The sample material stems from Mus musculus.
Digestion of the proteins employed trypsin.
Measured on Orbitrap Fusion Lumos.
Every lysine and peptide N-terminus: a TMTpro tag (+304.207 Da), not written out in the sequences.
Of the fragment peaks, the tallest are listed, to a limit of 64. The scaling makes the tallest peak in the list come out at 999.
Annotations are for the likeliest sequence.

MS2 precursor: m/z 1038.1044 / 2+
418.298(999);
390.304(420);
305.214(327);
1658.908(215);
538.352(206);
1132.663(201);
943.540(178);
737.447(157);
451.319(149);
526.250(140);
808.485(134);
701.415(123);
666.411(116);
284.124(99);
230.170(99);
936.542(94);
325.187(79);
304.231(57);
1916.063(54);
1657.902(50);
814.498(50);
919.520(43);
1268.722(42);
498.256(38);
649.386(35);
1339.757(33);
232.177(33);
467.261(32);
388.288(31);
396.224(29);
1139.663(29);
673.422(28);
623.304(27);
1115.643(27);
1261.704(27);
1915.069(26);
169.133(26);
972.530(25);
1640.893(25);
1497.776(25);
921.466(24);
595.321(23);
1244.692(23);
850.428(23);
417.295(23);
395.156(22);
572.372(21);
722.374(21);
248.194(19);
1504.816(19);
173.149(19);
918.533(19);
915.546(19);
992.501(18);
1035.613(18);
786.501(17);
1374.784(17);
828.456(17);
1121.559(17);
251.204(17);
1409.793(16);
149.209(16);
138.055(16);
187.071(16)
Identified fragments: 451.319: y1, 538.352: y2, 666.411: y3, 737.447: y4, 808.485: y5, 936.542: y6, 1035.613: y7, 1132.663: y8, 1261.704: y9, 1374.784: y10, 1657.902: y13, 418.298: b1, 572.372: b3, 701.415: b4, 814.498: b5, 943.540: b6, 1139.663: b8, 1409.793: b11, 649.386: y3-NH3, 918.533: y6-H2O, 919.520: y6-NH3, 1115.643: y8-NH3, 1640.893: y13-NH3, 390.304: a1, 673.422: a4, 786.501: a5, 915.546: a6, 187.071: internal GE, 284.124: internal PGE, 325.187: internal PVQ, 396.224: internal PVQA, 467.261: internal PVQAA, 526.250: internal PGELE, 595.321: internal PVQAAQ, 623.304: internal PGELEP, 305.214: tag ion
Leading candidate: LPGELEPVQAAQSK
Chance of being right: 99%
Modifications: only the fixed ones
Elemental formula: C80[13C]14H157N19[15N]4O28
Mass error: +1.1 ppm
Explained intensity: 80%
Bonds covered: 12 of 13
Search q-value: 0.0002
From protein: Eukaryotic translation initiation factor 3 subunit G (Eif3g, Q9Z1D1)
Species: Mus musculus
Precursor neutral mass: 2074.194 Da
Residues the ladder does not order: P2-G3